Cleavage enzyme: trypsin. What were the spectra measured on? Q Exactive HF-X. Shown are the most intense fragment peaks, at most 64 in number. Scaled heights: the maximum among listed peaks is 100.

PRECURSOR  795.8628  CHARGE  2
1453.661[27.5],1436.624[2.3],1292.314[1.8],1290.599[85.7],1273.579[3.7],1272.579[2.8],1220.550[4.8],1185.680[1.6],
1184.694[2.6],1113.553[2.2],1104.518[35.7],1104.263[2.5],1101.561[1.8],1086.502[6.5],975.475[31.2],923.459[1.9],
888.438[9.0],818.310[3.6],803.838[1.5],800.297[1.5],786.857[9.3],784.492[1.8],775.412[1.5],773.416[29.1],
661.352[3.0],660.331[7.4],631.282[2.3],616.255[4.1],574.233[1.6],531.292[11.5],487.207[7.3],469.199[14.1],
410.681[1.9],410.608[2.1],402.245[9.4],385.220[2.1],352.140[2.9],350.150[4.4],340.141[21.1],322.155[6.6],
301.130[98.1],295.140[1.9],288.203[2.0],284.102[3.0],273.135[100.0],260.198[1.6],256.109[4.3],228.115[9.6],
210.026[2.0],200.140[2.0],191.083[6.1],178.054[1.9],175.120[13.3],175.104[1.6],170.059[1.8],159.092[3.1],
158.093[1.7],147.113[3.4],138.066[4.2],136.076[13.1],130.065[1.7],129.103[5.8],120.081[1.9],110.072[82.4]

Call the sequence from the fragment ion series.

With a charge of 2+, the precursor at m/z 795.8628 amounts to 1589.711 Da as a neutral molecule.

y series, read from the C-terminus, starting from water plus a proton (19.018):
y1 175.120: +156.102 = R
y2 288.203: +113.083 = L/I
y3 402.245: +114.042 = N
y4 531.292: +129.047 = E
y5 660.331: +129.039 = E
y6 773.416: +113.085 = L/I
y7 888.438: +115.022 = D
y8 975.475: +87.037 = S
y9 1104.518: +129.043 = perhaps E
y10 1290.599: +186.081 = W
y11 1453.661: +163.062 = Y
How far from the last y ion to MH+? 137.06 = H

Start at 1.007 (a proton) and follow the b series from the N-terminus:
b2 301.130: +300.123 = a gap that may be H + Y, or N + W (this step gives no order)
b3 487.207: +186.077 = W
b4 616.255: +129.048 = perhaps E
b6 818.310: +202.055 = a gap that may be D + S (this step gives no order)

Together the steps give HYW<gap 129.048>SDLEENLR, with each open stretch written as its mass. L is written for L/I.

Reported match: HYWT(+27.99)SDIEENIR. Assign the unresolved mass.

- T(+27.99): calculated 129.043, observed 129.048
The peptide's calculated mass is 1589.711 Da.

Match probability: 90%
Ion assignments: y1 175.120 | y2 288.203 | y3 402.245 | y4 531.292 | y5 660.331 | y6 773.416 | y7 888.438 | y8 975.475 | y9 1104.518 | y10 1290.599 | y11 1453.661 | b2 301.130 | b3 487.207 | b4 616.255 | b6 818.310 | y1-NH3 158.093 | y3-NH3 385.220 | y9-H2O 1086.502 | y10-H2O 1272.579 | y10-NH3 1273.579 | y11-NH3 1436.624 | b3-H2O 469.199 | b6-H2O 800.297 | a2 273.135 | parent-H2O^2 786.857 | internal YW-CO 322.155 | internal YW 350.150 | Imm-H 110.072 | Imm-Y 136.076 | Imm-W 159.092